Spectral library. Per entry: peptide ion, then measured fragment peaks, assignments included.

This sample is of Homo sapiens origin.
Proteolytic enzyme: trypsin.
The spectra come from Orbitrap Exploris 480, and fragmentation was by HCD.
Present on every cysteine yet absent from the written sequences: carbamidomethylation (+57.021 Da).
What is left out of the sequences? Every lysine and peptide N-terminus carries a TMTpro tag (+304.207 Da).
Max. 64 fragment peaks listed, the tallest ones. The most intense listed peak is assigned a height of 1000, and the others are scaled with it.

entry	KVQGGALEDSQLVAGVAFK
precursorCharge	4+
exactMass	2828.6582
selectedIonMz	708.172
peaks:
110.0710;214
120.0806;457 imm(F)
136.0755;273
143.1178;73 internal VA-CO
159.0915;188
171.1126;78 internal VA
175.1186;155
185.1646;82
198.0874;64 internal SQ-H2O
216.0976;78 internal SQ
228.1337;94 internal VQ
230.1698;219
232.1767;82
233.1801;109
305.2140;315 cleaved tag
323.2245;467
383.9125;65
388.2870;128
404.2825;68
418.2974;134
440.2827;77
451.3192;992 y1
482.8245;134 b3^2
517.3669;74
531.9759;86
539.8469;103 b5^2
546.3565;66
548.3724;75
564.4039;86
565.3632;151
568.6561;79
574.8669;90
575.3640;643 b6^2
579.3793;90
598.3872;631 y2
603.3782;279
606.3434;105
612.3543;122
631.4053;109
631.9062;593 b7^2
650.4138;93
669.4246;567 y3
694.4045;120
696.4279;496 b8^2
705.4086;80
716.4613;187
753.9406;548 b9^2
768.4954;90 y4
788.4512;172 b10-H2O^2
796.9608;84
797.4583;293 b10^2
805.4534;94
805.9694;162
825.5132;253 y5
847.4885;203
852.4804;313 b11-H2O^2
860.9852;158
861.4863;1000 b11^2
896.5511;180 y6
904.5197;112
917.5298;82
918.0275;326 b12^2
1003.5930;75
1006.5001;85
P(correct): 99%

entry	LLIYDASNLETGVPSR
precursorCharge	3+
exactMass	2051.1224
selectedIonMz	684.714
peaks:
120.0804;23
136.0754;615 imm(Y)
158.0921;25 y1-NH3
159.0760;61 internal AS
175.1185;170 y1
185.0916;32 internal PS
187.0710;31 internal DA
200.1390;55 internal NL-CO
202.0818;67 internal SN
202.1183;20
215.1385;20 internal LE-CO
228.1337;23 internal NL
243.1334;25 internal LE
245.1237;34 y2-NH3
251.1018;35 internal YD-CO
256.0923;44
262.1503;21 y2
270.1439;25
273.1190;18 internal ASN
279.0969;300 internal YD
299.1707;22
305.2138;31 cleaved tag
315.1653;18 internal SNL
322.7363;30
341.1942;26 y3-H2O
342.1764;222 y3-NH3
350.1339;30 internal YDA
359.2029;476 y3
390.3031;36 a1
392.1808;67 internal IYD
404.2675;39
418.2975;297 b1
419.1552;36
458.2710;52 y4
461.7809;43
497.3003;28
503.3868;35 a2
515.2924;230 y5
530.3774;23
531.3812;749 b2
572.3141;19
616.3397;410 y6
616.4697;54 a3
643.4614;27
644.4651;1000 b3
654.3787;56
727.3715;87 y7-H2O
745.3823;485 y7
807.5276;167 b4
858.4658;162 y8
922.5542;348 b5
955.4817;38 y9-NH3
972.5095;106 y9
993.5920;86 b6
1042.5176;33 y10-NH3
1059.5409;98 y10
1062.6134;79 b7-H2O
1080.6251;49 b7
1113.5547;20 y11-NH3
1130.5780;44 y11
1176.6515;24 b8-H2O
1194.6649;50 b8
1228.5835;20 y12-NH3
1245.6029;35 y12
P(correct): 99%

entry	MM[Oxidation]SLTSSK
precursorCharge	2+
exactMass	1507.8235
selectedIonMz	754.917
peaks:
110.0710;26
116.0705;26
120.0807;29
125.0712;23
136.0755;41
155.0815;26
171.0762;60
175.1189;32
178.1659;27
230.1696;195
233.1801;70
248.1937;30
276.2157;25
305.2139;121 cleaved tag
323.2245;65
404.2815;23
408.2586;55 a1
436.2541;185 b1
451.3190;146 y1
519.2914;73 b2-CH4SO
538.3510;80 y2
540.7008;24
541.1562;114
583.2887;35 b2
625.3838;125 y3
670.3231;29 b3
678.9011;83
685.9104;129
691.4095;25
700.9054;25
713.9123;36
719.4084;77 b4-CH4SO
722.9182;1000 parent-CH4SO^2
726.4316;166 y4
745.9128;36 parent-H2O^2
747.4094;55
783.4087;38 b4
820.4532;69 b5-CH4SO
839.5131;84 y5
862.2755;23
884.4540;45 b5
889.4752;33
907.4812;35 b6-CH4SO
926.5453;75 y6
934.5131;43
1009.5894;112 y7-CH4SO
1012.5203;33
1073.5887;23 y7
1140.6199;29
1161.9158;30
1212.6570;26
1215.6724;82
1271.6969;33
1283.6914;150
1287.7063;297
1289.7113;315
1347.5393;35
1347.6921;39
1348.6971;44
1351.5393;63
1351.7052;112
1352.5746;25
1353.5670;38
1353.7133;133
P(correct): 99%

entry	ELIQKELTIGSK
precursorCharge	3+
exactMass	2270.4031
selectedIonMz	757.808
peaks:
110.0710;385
120.0806;468
136.0756;352
175.1186;503
201.0869;127
201.1235;121
213.1231;212
230.1698;978
232.1768;105
233.1801;371
241.1178;206
242.1497;125
258.1445;143 internal IGS
305.2139;692 cleaved tag
323.2245;770
362.2353;263
369.1761;505
379.2081;105
388.2874;291
418.2974;195
433.2722;191
434.2557;435 b1
447.3253;132
451.3188;828 y1
475.3195;652
489.3346;153
538.3520;139 y2
547.3384;304 b2
560.3723;146
564.4029;142
580.3397;177
595.3713;654 y3
610.8959;169 b5^2
645.3876;858
658.3517;174
660.4264;337 b3
675.4152;258 b6^2
708.4568;368 y4
720.4022;154
730.4773;968
731.9588;304 b7^2
737.9408;140
752.1368;112 parent-NH3^3
765.3858;113
780.4017;130
781.4543;165
782.4810;258 b8^2
788.4821;203 b4
806.4982;108 y9^2
809.5047;384 y5
845.4730;137
845.9796;287
895.5089;245
922.5886;186 y6
984.1053;121
1050.1383;139
1051.6320;129 y7
1056.1405;402
1057.5358;115
1057.6451;417
1058.1458;1000
1066.6727;112
1520.9203;152
1961.1653;149
P(correct): 99%

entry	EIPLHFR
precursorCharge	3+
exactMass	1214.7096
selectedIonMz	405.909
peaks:
110.0710;370 imm(H)
112.0866;14 imm(R-NH3)
115.0863;11
116.0703;12
120.0806;41 imm(F)
136.0752;10
158.0921;27 y1-NH3
166.0607;15
175.1185;229 y1
183.1487;101 internal IP-CO
190.0970;17
203.6346;11
211.1438;17 internal IP
223.1548;19 internal LH-CO
230.1262;143 y3^2
230.1695;24
233.1796;11
234.1229;20
251.1496;69 internal LH
257.1391;57 internal HF-CO
275.1213;11
279.1441;12
282.7287;16
285.1339;69 internal HF
286.6679;18 y4^2
302.1605;18
304.2303;13
305.1602;55 y2-NH3
305.2137;121 cleaved tag
322.1867;169 y2
323.2242;105
335.1942;38 y5^2
348.2021;47 internal PLH
398.2181;16 internal LHF
399.2127;17
424.2080;21
426.2119;16
433.2527;56
434.2559;1000 b1
442.2189;106 y3-NH3
459.2453;428 y3
495.2697;13 internal PLHF
519.3450;108 a2
546.3376;33
547.3398;449 b2
555.3011;17 y4-NH3
572.3288;268 y4
572.3669;13
582.3127;16
644.3945;12 b3
652.3541;57 y5-NH3
669.3325;14
669.3815;399 y5
729.4816;16 a4
757.4763;26 b4
782.4665;41 y6
911.5081;16
P(correct): 99%